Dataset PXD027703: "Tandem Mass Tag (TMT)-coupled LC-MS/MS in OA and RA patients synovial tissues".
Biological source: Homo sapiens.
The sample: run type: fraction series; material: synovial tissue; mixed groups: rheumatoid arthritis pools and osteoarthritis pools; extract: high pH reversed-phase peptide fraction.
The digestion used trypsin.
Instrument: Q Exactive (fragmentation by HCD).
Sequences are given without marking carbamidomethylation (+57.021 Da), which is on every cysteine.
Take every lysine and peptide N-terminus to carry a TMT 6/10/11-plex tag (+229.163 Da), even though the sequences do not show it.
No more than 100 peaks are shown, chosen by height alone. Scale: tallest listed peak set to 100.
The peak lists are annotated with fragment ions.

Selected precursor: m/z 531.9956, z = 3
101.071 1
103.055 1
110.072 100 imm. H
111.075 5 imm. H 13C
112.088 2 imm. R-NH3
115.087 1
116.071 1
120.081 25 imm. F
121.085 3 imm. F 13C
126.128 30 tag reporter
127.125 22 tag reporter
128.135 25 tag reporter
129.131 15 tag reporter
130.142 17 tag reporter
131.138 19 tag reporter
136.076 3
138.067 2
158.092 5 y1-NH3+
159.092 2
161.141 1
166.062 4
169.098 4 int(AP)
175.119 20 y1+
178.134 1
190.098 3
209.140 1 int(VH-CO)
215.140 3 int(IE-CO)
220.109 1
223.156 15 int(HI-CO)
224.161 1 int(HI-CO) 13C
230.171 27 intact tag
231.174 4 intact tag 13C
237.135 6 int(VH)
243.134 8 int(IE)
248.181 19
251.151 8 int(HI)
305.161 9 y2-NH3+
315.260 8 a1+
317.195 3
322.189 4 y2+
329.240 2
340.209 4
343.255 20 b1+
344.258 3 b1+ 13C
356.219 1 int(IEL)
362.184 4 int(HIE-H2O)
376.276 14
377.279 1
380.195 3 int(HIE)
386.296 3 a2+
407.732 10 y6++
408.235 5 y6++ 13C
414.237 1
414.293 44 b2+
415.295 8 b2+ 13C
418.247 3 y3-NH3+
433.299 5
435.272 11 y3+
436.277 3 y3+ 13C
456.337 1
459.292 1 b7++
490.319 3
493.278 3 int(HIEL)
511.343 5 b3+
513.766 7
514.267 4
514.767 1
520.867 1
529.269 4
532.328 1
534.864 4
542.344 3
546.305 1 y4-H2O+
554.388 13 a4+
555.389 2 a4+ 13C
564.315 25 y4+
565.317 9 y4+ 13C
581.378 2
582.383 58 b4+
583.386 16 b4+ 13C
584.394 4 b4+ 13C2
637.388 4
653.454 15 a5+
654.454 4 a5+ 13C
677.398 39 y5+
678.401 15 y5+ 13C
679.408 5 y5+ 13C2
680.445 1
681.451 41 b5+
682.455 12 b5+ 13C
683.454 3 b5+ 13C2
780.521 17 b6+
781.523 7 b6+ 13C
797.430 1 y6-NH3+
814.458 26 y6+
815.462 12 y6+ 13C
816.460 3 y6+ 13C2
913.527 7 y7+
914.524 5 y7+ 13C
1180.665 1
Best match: IAPAVVHIELFR
Match confidence: 99%
Runners-up: n/a
Molecular formula: C73[13C]4H125N18[15N]O17
Precursor mass error: +2.8 ppm
Cleavages seen: 11 of 11
From protein: Serine protease HTRA1 (HTRA1, Q92743)
Protein's organism: Homo sapiens
Precursor neutral mass: 1592.965 Da
Order taken from the database: none